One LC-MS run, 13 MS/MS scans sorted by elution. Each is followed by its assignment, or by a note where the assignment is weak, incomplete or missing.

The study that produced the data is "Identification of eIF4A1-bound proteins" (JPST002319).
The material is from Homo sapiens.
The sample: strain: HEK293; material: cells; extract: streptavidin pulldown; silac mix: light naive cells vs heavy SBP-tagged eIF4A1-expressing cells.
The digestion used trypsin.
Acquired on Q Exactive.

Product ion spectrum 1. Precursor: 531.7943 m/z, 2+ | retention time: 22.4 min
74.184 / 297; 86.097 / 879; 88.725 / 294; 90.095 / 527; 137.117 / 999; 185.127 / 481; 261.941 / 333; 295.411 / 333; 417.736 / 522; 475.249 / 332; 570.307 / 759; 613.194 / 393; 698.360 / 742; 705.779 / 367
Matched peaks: 86.097: immonium L/I; 185.127: y1+; 417.736: y6++; 475.249: y7++; 570.307: y4+; 698.360: y5+
Match: LDK(+8.01)QHTFR(+10.01)
ID confidence: 0.99
Alternatives: n/a
Chemical formula: C34[13C]12H73N9[15N]6O13
Source protein: Eukaryotic translation initiation factor 3 subunit B (EIF3B, P55884)
Organism: Homo sapiens
Order not fixed by the main ion series: H5-F7

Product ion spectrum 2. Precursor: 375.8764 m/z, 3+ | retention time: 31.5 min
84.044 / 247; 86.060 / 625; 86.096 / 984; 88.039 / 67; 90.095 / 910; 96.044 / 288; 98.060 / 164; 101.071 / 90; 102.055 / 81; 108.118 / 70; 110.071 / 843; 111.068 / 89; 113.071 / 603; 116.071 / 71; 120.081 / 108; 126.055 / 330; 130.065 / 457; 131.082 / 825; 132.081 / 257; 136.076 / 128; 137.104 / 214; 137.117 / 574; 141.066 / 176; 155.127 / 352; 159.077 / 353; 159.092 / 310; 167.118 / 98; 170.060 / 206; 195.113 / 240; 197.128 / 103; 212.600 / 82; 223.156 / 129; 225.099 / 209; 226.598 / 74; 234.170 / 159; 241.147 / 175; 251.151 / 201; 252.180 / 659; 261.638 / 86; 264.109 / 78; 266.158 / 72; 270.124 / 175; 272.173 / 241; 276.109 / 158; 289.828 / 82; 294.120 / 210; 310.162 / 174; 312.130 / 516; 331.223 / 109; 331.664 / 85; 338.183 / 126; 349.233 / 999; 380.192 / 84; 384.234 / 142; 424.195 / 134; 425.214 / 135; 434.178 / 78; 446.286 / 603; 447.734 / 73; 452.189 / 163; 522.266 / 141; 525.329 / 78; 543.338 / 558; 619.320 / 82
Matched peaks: 86.096: immonium L/I; 110.071: immonium H; 131.082: a2+; 137.117: y1-H2O+; 141.066: b2-H2O+; 155.127: y1+; 159.077: b2+; 167.118: internal PP-CO; 195.113: internal PP; 223.156: internal HL-CO; 225.099: internal SH; 226.598: b5-H2O++; 234.170: y2-H2O+; 251.151: internal HL; 252.180: y2+; 272.173: y5++; 294.120: internal SSH-H2O; 312.130: internal SSH; 331.223: y3-H2O+; 331.664: b7-H2O++; 338.183: internal SHL; 349.233: y3+; 380.192: b8-H2O++; 425.214: internal SSHL; 446.286: y4+; 452.189: b5-H2O+; 543.338: y5+
Match: GTSSHLPPPPK(+8.01)
ID confidence: 0.99
Alternatives: n/a
Chemical formula: C44[13C]6H80N12[15N]2O15
Source protein: Protein PRRC2C (PRRC2C, Q9Y520)
Organism: Homo sapiens
Order not fixed by the main ion series: G1-T2, S3-L6

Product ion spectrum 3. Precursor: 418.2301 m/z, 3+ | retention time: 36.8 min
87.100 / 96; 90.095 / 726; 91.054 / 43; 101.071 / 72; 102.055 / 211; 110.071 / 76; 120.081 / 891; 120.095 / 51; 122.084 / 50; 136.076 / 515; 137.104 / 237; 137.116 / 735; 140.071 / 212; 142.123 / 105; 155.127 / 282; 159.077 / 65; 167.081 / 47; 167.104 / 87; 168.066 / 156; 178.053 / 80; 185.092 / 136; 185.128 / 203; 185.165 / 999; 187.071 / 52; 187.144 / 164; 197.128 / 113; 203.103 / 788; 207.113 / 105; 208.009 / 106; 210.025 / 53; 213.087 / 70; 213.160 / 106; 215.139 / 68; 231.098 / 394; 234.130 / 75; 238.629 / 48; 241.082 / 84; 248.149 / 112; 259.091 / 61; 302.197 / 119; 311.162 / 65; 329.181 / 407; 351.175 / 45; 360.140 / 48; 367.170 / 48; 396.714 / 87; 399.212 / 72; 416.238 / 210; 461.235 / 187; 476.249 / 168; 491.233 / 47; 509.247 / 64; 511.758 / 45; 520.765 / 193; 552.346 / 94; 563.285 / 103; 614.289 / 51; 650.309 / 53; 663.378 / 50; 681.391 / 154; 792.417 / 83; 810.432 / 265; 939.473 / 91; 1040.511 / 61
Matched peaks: 102.055: immonium E; 120.081: immonium F; 137.116: y1-H2O+; 155.127: y1+; 185.165: a2+; 213.160: b2+; 302.197: y2+; 360.140: internal TEE; 396.714: y6-H2O++; 399.212: y3-NH3+; 416.238: y3+; 461.235: y7-H2O++; 476.249: b8++; 509.247: internal EEK(+8.01)N; 511.758: y8-H2O++; 520.765: y8++; 552.346: y4+; 663.378: y5-H2O+; 681.391: y5+; 792.417: y6-H2O+; 810.432: y6+; 939.473: y7+; 1040.511: y8+
Match: VITEEEK(+8.01)NFK(+8.01)
ID confidence: 0.99
Alternatives: n/a
Chemical formula: C43[13C]12H89N9[15N]4O19
Source protein: Large ribosomal subunit protein eL13 (RPL13, P26373)
Organism: Homo sapiens
Order not fixed by the main ion series: V1-I2

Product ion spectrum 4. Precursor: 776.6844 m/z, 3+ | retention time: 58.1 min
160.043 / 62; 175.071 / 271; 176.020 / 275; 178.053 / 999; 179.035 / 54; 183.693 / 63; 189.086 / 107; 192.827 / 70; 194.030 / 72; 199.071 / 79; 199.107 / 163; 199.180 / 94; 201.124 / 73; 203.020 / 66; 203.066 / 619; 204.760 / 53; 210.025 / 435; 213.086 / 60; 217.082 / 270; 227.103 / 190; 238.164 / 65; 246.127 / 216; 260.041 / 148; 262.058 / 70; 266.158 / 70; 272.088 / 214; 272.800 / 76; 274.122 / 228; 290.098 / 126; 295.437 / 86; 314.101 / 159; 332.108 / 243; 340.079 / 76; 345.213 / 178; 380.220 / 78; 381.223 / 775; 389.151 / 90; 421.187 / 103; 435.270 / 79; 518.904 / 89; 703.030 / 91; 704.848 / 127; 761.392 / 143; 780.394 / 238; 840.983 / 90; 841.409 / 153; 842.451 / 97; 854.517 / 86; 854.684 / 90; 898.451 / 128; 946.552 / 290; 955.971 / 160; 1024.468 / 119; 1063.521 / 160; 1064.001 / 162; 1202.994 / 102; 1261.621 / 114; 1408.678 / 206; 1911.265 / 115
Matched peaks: 175.071: a2+; 203.066: b2+; 266.158: y2-H2O+; 272.088: b3-H2O+; 290.098: b3+; 314.101: internal DSE-H2O; 332.108: internal DSE; 381.223: y3+; 389.151: internal DIC(+57.02); 421.187: internal C(+57.02)LF; 704.848: y12++; 761.392: y13++; 780.394: y7+; 841.409: y14++; 1024.468: y9+; 1261.621: y11+; 1408.678: y12+
Match: SDSEDIC(+57.02)LFTK(+8.01)DEPNSTPEK(+8.01)
ID confidence: 0.90
Alternatives: n/a
Chemical formula: C84[13C]12H150N20[15N]4O40S
Source protein: Ribosomal L1 domain-containing protein 1 (RSL1D1, O76021)
Organism: Homo sapiens
Order not fixed by the main ion series: S1-D2, E4-I6, T10-K11, D12-E13, P14-T17, P18-K20

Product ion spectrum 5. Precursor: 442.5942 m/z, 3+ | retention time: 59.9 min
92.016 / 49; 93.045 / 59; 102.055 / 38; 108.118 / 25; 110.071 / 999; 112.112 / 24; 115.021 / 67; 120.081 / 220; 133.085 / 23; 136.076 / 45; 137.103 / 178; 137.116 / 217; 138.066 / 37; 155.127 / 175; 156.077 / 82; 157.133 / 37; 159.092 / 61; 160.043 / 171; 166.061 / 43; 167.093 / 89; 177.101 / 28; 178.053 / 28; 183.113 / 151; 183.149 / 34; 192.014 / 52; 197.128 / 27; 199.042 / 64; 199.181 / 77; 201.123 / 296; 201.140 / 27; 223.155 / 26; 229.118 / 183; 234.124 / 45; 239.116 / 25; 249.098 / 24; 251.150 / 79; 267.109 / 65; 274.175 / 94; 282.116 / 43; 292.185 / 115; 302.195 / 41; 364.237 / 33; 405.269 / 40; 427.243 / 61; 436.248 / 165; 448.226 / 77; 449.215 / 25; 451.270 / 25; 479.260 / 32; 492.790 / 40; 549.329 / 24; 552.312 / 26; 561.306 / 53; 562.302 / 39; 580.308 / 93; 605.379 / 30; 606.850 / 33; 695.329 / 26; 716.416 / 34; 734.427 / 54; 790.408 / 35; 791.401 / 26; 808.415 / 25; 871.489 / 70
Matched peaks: 102.055: immonium E; 110.071: immonium H; 137.116: y1-H2O+; 155.127: y1+; 201.123: a2+; 223.155: internal IH-CO; 229.118: b2+; 249.098: internal HE-H2O; 251.150: internal IH; 267.109: internal HE; 274.175: y2-H2O+; 292.185: y2+; 405.269: y3+; 427.243: y7-H2O++; 436.248: y7++; 479.260: internal DLIH; 492.790: y8++; 549.329: y9++; 605.379: y5+; 606.850: y10++; 716.416: y6-H2O+; 734.427: y6+; 790.408: b7-H2O+; 808.415: b7+; 871.489: y7+
Match: LDLIHESILHK(+8.01)
ID confidence: 0.99
Alternatives: n/a
Chemical formula: C54[13C]6H100N14[15N]2O17
Source protein: Eukaryotic translation initiation factor 4 gamma 2 (EIF4G2, P78344)
Organism: Homo sapiens
Order not fixed by the main ion series: none

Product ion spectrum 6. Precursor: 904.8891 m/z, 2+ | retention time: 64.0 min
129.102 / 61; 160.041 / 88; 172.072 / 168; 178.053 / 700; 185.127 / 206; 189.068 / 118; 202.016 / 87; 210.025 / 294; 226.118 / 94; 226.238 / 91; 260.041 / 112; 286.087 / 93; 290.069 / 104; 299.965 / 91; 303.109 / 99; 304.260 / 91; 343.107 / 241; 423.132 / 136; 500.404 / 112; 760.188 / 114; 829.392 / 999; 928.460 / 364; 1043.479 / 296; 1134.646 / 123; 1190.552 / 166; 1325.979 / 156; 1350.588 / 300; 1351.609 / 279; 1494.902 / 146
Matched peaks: 172.072: b2+; 185.127: y1+; 189.068: internal MG; 286.087: b3-NH3+; 303.109: b3+; 343.107: b4-NH3+; 423.132: internal C(+57.02)FD; 829.392: y7+; 928.460: y8+; 1043.479: y9+; 1190.552: y10+; 1350.588: y11+
Match: GNMGVC(+57.02)FDVPTTESER(+10.01)
ID confidence: 0.90
Alternatives: n/a
Chemical formula: C67[13C]6H115N17[15N]4O28S2
Source protein: ATP-dependent RNA helicase DDX50 (DDX50, Q9BQ39)
Organism: Homo sapiens
Order not fixed by the main ion series: G1-N2, G4-V5, P10-E15

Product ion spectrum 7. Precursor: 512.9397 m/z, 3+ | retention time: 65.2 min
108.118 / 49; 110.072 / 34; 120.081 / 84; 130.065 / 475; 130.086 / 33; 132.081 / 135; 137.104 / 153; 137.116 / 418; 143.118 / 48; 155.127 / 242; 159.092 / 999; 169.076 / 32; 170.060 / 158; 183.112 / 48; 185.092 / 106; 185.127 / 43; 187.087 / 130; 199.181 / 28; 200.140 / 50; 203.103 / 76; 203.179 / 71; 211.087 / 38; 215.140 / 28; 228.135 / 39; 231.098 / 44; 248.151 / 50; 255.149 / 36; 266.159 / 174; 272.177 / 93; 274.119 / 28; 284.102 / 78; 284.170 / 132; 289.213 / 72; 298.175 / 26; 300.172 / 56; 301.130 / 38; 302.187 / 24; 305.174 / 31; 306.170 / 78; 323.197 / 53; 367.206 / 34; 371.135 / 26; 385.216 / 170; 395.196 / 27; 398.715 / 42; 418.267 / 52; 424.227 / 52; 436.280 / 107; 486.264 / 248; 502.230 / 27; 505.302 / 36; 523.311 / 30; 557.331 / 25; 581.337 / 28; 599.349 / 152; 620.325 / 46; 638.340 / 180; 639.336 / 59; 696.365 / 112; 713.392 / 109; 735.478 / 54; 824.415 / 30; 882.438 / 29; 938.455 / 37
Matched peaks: 137.116: y1-H2O+; 155.127: y1+; 159.092: immonium W; 185.092: internal TT-H2O; 200.140: internal NL-CO; 203.103: internal TT; 215.140: internal LT; 228.135: internal NL; 231.098: internal TE; 266.159: y2-H2O+; 272.177: internal WI-CO; 284.170: y2+; 300.172: internal WI; 301.130: internal WN; 306.170: b2-NH3+; 323.197: b2+; 367.206: y3-H2O+; 385.216: y3+; 418.267: b3-H2O+; 436.280: b3+; 486.264: y4+; 502.230: internal WISD; 505.302: b4-H2O+; 523.311: b4+; 581.337: y5-H2O+; 599.349: y5+; 620.325: b5-H2O+; 638.340: b5+; 696.365: y6-NH3+; 713.392: y6+; 824.415: b6+; 882.438: y7-NH3+; 938.455: b7+
Match: K(+8.01)WISDWNLTTEK(+8.01)
ID confidence: 0.99
Alternatives: n/a
Chemical formula: C58[13C]12H105N13[15N]4O21
Source protein: Eukaryotic translation initiation factor 3 subunit M (EIF3M, Q7L2H7)
Organism: Homo sapiens
Order not fixed by the main ion series: K1-W2

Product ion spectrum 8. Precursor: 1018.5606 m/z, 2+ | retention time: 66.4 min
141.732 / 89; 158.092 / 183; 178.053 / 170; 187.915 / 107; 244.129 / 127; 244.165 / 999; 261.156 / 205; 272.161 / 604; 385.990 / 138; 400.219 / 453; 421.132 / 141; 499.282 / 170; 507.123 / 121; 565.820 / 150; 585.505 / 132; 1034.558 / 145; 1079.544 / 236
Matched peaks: 244.129: y2-NH3+; 244.165: a2+; 261.156: y2+; 272.161: b2+; 400.219: b3+; 499.282: b4+; 1079.544: b9+
Match: (+57.02)-TIQVENSHLILTGAGALNK
ID confidence: 0.40
Alternatives: n/a

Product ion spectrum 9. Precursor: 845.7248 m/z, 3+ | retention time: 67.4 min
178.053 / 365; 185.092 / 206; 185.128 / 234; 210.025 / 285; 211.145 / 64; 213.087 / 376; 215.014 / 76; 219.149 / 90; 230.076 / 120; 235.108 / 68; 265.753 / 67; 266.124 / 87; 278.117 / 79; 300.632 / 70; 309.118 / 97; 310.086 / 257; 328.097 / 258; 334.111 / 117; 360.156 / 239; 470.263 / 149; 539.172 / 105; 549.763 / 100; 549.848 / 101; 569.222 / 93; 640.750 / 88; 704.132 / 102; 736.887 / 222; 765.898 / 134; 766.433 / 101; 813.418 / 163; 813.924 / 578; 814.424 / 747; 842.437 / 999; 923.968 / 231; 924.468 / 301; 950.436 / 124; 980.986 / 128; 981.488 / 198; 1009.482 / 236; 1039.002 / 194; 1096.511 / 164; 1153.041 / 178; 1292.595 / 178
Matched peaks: 185.128: y1+; 213.087: b2-H2O+; 266.124: y3++; 736.887: y12++; 813.924: y14++; 814.424: y14++ isotope; 842.437: y15++; 923.968: y16++; 924.468: y16++ isotope; 980.986: y17++; 981.488: y17++ isotope; 1009.482: y8+; 1153.041: y20++
Match: ETNDDNYGPGPSLR(+10.01)PPNVAC(+57.02)WR(+10.01)
ID confidence: 0.90
Alternatives: n/a
Chemical formula: C95[13C]12H159N25[15N]8O36S
Source protein: Protein PRRC2C (PRRC2C, Q9Y520)
Organism: Homo sapiens
Order not fixed by the main ion series: E1-T2, N3-D5, P9-G10, P11-R14, P15-A19, C20-W21

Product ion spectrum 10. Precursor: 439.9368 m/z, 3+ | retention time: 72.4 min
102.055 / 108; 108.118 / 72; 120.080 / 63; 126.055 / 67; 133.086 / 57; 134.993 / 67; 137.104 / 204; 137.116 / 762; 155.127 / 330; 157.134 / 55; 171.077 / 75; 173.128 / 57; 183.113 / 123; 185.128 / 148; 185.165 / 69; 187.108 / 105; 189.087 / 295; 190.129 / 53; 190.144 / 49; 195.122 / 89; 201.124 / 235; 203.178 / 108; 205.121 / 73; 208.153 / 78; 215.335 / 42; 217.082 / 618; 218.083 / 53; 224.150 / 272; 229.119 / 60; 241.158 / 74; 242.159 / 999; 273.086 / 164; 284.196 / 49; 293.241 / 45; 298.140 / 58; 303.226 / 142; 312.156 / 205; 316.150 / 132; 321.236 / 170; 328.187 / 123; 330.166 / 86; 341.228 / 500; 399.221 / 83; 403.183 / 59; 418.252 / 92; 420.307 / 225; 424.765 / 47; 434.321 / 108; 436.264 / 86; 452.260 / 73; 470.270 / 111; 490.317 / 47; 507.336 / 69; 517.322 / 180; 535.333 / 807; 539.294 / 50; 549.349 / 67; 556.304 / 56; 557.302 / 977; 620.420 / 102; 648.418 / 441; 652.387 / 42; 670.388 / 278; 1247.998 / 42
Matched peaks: 102.055: immonium E; 137.116: y1-H2O+; 155.127: y1+; 157.134: internal AL-CO; 173.128: internal LS-CO; 183.113: internal LS-H2O; 185.128: internal AL; 187.108: internal VS; 189.087: internal SE-CO; 190.144: b2-H2O+; 201.124: internal LS; 208.153: b2+; 217.082: internal SE; 224.150: y2-H2O+; 229.119: internal DI; 242.159: y2+; 284.196: internal ALV; 293.241: a3+; 298.140: internal SEV-H2O; 303.226: b3-H2O+; 312.156: internal LSE-H2O; 316.150: internal SEV; 321.236: b3+; 328.187: internal LVD; 330.166: internal LSE; 341.228: y3+; 399.221: internal ALVD; 403.183: internal SEVS; 420.307: b4+; 452.260: y4-H2O+; 470.270: y4+; 507.336: a5+; 517.322: b5-H2O+; 535.333: b5+; 539.294: y5-H2O+; 557.302: y5+; 620.420: a6+; 648.418: b6+; 670.388: y6+
Match: K(+8.01)ALVDILSEVSK(+8.01)
ID confidence: 0.99
Alternatives: n/a
Chemical formula: C46[13C]12H104N10[15N]4O19
Source protein: Myb-binding protein 1A (MYBBP1A, Q9BQG0)
Organism: Homo sapiens
Order not fixed by the main ion series: K1-A2

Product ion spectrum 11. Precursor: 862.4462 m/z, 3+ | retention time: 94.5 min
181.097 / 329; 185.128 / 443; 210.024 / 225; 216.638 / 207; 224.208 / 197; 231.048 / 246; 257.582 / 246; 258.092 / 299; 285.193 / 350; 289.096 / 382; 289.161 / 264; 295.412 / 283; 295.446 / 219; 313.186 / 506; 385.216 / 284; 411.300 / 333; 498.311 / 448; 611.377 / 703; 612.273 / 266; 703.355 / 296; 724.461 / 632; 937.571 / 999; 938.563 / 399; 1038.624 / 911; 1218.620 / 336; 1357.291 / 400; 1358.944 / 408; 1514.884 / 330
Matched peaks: 185.128: y1+; 285.193: a4+; 289.096: internal C(+57.02)Q; 313.186: b4+; 411.300: y3+; 611.377: y5+; 724.461: y6+; 937.571: y9+; 1038.624: y10+
Match: IGAAIQEELGYNC(+57.02)QTGGVIAEILR(+10.01)
ID confidence: 0.90
Alternatives: n/a
Chemical formula: C105[13C]6H183N27[15N]4O37S
Source protein: Nucleolar protein 56 (NOP56, O00567)
Organism: Homo sapiens
Order not fixed by the main ion series: I1-A4, I5-Q14, G16-V18, A20-E21

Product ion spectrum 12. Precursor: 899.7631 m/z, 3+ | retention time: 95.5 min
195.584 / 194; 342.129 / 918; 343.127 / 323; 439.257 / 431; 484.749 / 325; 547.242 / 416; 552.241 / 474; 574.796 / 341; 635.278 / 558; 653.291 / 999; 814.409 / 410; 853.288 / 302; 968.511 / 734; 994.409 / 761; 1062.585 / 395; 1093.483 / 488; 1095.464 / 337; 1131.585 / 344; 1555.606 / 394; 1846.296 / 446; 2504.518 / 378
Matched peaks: 342.129: internal PED; 439.257: y3+; 547.242: b10++; 552.241: b5+; 635.278: b6-H2O+; 653.291: b6+; 968.511: y8+; 994.409: b9+; 1093.483: b10+; 1131.585: y9+
Match: HGEEVTPEDVLSAAMYPDVFAHFK(+8.01)
ID confidence: 0.90
Alternatives: n/a
Chemical formula: C116[13C]6H177N27[15N]2O38S
Source protein: Pyruvate carboxylase, mitochondrial (PC, P11498)
Organism: Homo sapiens
Order not fixed by the main ion series: H1-V5, P7-D9, L11-M15, P17-A21, H22-K24

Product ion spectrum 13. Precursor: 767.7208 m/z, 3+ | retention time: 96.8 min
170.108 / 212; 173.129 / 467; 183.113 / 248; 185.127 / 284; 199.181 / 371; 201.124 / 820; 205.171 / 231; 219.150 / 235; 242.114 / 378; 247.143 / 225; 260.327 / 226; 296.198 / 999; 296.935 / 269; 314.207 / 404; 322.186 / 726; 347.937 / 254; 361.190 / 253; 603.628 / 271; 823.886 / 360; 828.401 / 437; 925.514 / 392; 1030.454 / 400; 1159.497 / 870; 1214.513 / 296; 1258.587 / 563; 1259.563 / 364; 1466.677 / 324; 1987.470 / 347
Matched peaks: 173.129: a2+; 183.113: b2-H2O+; 185.127: y1+; 201.124: b2+; 219.150: internal FV-CO; 242.114: internal PGS; 247.143: internal FV; 296.198: b3-H2O+; 314.207: b3+; 322.186: y2+; 823.886: y14++; 828.401: y6+; 1030.454: y8+; 1159.497: y9+; 1258.587: y10+
Match: ISLLLDPGSFVESDMFVEHR(+10.01)
ID confidence: 0.90
Alternatives: n/a
Chemical formula: C97[13C]6H159N21[15N]4O32S
Source protein: Propionyl-CoA carboxylase beta chain, mitochondrial (PCCB, P05166)
Organism: Homo sapiens
Order not fixed by the main ion series: I1-S2, L4-D6, P7-F10, S13-D14, M15-E18